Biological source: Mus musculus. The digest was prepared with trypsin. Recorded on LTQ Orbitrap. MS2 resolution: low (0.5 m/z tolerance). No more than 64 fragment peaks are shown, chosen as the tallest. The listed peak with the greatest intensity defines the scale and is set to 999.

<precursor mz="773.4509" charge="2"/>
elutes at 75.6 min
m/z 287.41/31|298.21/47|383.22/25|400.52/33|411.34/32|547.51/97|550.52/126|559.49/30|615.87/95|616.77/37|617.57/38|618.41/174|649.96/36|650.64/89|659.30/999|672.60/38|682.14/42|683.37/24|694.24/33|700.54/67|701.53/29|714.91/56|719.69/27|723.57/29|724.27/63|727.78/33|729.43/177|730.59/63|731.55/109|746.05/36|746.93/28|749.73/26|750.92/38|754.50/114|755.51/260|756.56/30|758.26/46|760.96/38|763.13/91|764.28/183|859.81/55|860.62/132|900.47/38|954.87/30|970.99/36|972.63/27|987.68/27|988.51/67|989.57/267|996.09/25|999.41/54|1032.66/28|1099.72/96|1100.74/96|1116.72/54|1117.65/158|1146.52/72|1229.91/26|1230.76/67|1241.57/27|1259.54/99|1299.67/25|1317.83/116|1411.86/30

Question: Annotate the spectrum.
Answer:
mz,ion
298.21,b3-H2O
383.22,y3-NH3
411.34,b4-H2O
547.51,y4
550.52,y9-H2O++
559.49,y9++
615.87,y10++
618.41,y5
650.64,y11-H2O++
659.30,y11++
731.55,y6
764.28,p-H2O++
860.62,y7
900.47,a8
972.63,y8-NH3
989.57,y8
999.41,b9
1099.72,y9-H2O
1100.74,y9-NH3
1117.65,y9
1146.52,b10
1230.76,y10
1241.57,b11-H2O
1259.54,b11
1299.67,y11-H2O
1317.83,y11

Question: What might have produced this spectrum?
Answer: VESLQEEIAFLK[Label:13C(6)]K[Label:13C(6)] (confidence 0.99)

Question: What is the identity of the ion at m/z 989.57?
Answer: m/z 989.57 = y8; the last 8 residues (EEIAFLKK), charge 1+.